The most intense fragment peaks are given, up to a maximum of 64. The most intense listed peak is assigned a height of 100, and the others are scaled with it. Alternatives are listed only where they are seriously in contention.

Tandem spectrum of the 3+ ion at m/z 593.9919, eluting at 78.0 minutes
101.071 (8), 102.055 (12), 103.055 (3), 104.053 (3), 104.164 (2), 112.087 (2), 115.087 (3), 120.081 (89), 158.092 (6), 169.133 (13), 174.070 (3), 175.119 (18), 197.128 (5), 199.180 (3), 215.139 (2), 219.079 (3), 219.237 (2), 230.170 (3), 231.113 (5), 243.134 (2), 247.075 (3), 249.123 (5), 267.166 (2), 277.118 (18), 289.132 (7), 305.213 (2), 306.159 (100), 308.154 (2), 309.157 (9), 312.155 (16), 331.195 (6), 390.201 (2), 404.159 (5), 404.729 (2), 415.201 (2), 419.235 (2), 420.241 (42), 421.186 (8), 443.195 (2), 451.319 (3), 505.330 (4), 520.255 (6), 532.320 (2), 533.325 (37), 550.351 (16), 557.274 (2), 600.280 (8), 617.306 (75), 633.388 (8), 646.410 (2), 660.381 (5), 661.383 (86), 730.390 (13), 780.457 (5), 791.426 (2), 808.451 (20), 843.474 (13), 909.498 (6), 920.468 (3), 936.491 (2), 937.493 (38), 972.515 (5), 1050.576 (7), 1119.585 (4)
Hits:
1) (+304.21)-DLQFELIPVDMR (prob. 99%)
Calculated monoisotopic mass: 1778.9561 Da | Intensity explained: 91% | Cleavages seen: 11 of 11
Annotation:
101.071 8 immonium Q
102.055 12 immonium E
103.055 3 ?
104.053 3 immonium M
104.164 2 ?
112.087 2 immonium R-NH3
115.087 3 ?
120.081 89 immonium F
158.092 6 y1-NH3
169.133 13 int PV-CO
174.070 3 ?
175.119 18 y1
197.128 5 int PV
199.180 3 ?
215.139 2 int EL-CO
219.079 3 int DM-CO
219.237 2 ?
230.170 3 ?
231.113 5 ?
243.134 2 int EL
247.075 3 int DM
249.123 5 int FE-CO
267.166 2 ?
277.118 18 int FE
289.132 7 y2-NH3
305.213 2 cleaved tag
306.159 100 y2
308.154 2 ?
309.157 9 y5 2+
312.155 16 int PVD
331.195 6 ?
390.201 2 int FEL
404.159 5 y3-NH3
404.729 2 ?
415.201 2 ?
419.235 2 ?
420.241 42 b1
421.186 8 y3
443.195 2 int PVDM
451.319 3 ?
505.330 4 a2
520.255 6 y4
532.320 2 ?
533.325 37 b2
550.351 16 ?
557.274 2 ?
600.280 8 y5-NH3
617.306 75 y5
633.388 8 a3
646.410 2 ?
660.381 5 ?
661.383 86 b3
730.390 13 y6
780.457 5 a4
791.426 2 b4-NH3
808.451 20 b4
843.474 13 y7
909.498 6 a5
920.468 3 b5-NH3
936.491 2 ?
937.493 38 b5
972.515 5 y8
1050.576 7 b6
1119.585 4 y9

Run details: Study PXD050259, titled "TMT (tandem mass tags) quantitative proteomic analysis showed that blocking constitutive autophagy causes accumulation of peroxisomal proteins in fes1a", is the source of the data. Sample source (organism): Arabidopsis thaliana. Sample conditions: material: seedlings; medium: MS solid medium. For digestion, trypsin was used. Spectra were recorded on Q Exactive HF using HCD fragmentation.